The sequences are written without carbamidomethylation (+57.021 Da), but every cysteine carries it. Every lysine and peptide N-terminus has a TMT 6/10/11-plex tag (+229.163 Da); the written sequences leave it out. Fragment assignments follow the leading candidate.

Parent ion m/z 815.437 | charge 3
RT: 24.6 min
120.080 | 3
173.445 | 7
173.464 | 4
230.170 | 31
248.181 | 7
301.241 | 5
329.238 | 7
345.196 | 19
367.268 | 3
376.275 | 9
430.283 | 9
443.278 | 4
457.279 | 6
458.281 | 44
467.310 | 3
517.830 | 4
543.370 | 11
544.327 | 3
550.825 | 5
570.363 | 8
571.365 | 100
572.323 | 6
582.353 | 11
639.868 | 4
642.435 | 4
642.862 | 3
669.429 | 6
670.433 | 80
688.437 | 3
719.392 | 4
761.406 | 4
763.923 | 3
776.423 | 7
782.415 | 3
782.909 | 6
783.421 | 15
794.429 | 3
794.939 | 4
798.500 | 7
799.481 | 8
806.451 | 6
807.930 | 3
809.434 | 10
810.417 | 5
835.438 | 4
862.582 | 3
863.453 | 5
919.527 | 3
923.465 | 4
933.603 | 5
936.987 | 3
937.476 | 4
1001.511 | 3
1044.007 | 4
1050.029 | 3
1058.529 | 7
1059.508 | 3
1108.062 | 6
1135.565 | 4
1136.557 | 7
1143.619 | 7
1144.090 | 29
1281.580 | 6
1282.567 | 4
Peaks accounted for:
  120.080 imm F
  230.170 cleaved tag
  301.241 a1
  329.238 b1
  367.268 y2++
  376.275 y1
  443.278 b2
  467.310 y4++
  517.830 y5++
  544.327 a3
  572.323 b3
  582.353 y6++
  639.868 y7++
  719.392 b4
  761.406 y10++
  776.423 b5
  809.434 precursor-H2O+++
  862.582 y3
  863.453 y12++
  923.465 b6
  933.603 y4
  936.987 y13++
  1001.511 y14++
  1050.029 y15-NH3++
  1058.529 y15++
  1281.580 b10
ID: VNEFGFGGEDETAEKK
Probability correct: 99%
Other candidates: none
Modified residues: only the fixed ones | Formula: C100[13C]12H173N22[15N]3O35 | Share of listed intensity explained: 26% | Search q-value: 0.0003 | Residues whose order the peaks leave open: G7-E9

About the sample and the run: Origin (species): Arabidopsis thaliana. Sample conditions: material: seedling. Peptides were produced with trypsin as the protease. Precursors were fragmented using HCD; instrument: Q Exactive.